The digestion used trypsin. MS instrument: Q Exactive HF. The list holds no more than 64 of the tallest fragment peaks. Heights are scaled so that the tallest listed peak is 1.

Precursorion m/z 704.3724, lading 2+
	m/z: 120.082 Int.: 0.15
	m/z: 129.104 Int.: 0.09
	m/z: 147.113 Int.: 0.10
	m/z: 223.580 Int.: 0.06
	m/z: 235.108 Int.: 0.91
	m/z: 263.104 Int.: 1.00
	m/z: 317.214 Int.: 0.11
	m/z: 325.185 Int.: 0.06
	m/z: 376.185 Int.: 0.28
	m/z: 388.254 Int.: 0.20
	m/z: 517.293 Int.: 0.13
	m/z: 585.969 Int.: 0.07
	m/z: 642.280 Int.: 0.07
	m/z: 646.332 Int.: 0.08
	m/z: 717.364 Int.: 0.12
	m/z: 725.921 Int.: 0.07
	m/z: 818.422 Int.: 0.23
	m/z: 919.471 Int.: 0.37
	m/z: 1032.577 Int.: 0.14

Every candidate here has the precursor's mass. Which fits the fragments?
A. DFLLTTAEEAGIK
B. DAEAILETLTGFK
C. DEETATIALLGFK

A fits best. Matching b and y ions: 11 for A, 1 for B and 1 for C.

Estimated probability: 99%
Explained peaks: 120.082 [F immonium], 147.113 [y1], 235.108 [a2], 263.104 [b2], 317.214 [y3], 376.185 [b3], 388.254 [y4], 517.293 [y5], 646.332 [y6], 717.364 [y7], 818.422 [y8], 919.471 [y9], 1032.577 [y10]